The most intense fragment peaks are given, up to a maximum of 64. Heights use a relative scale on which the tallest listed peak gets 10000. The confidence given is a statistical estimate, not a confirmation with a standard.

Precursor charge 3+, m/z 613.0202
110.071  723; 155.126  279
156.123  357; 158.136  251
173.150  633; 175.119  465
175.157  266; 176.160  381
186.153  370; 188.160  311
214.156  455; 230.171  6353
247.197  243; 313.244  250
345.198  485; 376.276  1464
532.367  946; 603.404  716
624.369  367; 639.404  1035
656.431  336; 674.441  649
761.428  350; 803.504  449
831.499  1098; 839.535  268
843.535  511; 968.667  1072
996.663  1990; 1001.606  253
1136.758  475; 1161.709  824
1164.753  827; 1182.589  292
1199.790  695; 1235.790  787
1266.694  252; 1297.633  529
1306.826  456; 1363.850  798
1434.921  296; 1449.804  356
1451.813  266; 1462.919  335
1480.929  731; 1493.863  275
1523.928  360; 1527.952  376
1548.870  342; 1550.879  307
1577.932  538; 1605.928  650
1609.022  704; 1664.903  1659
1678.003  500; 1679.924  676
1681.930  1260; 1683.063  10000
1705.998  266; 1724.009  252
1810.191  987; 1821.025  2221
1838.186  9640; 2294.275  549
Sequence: (+229.16)-DK(+229.16)ELGC(+57.02)SK(+229.16)VN (90%)
Modifications: a TMT 6/10/11-plex tag on the N-terminus, a TMT 6/10/11-plex tag on K2, carbamidomethylation on C6 and a TMT 6/10/11-plex tag on K8; Elemental formula: C70[13C]12H140N17[15N]3O24S; Calculated mass: 1836.0384 Da; Error: +0.2 ppm; Bond coverage: 4 of 9; Protein match: Thioredoxin domain-containing protein 16 (TXNDC16, Q9P2K2); Position in protein: 816-825; Observed mass: 1836.039 Da; Stretches of unproven order: K2-E3, L4-G5, C6-K8, V9-N10
What each peak is: 230.171 (cleaved tag), 345.198 (b1), 803.504 (a3), 831.499 (b3), 1001.606 (b5), 1577.932 (a8), 1605.928 (b8)

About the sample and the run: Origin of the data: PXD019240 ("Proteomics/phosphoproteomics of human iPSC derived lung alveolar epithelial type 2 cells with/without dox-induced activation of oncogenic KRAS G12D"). Sample origin: Homo sapiens. Conditions of this sample: strain: iPSC line with NKX2-1 GFP and SFTPC tdTomato reporters; material: iPSC-derived alveolar epithelial type 2 cells; genotype: doxycycline-inducible KRAS G12D in AAVS1; extract: whole proteome; tmt mix: doxycycline vs vehicle. The protease used was trypsin. What were the spectra measured on? Q Exactive HF-X. Where isotope peaks gave a fragment's charge, it was converted to its singly charged m/z.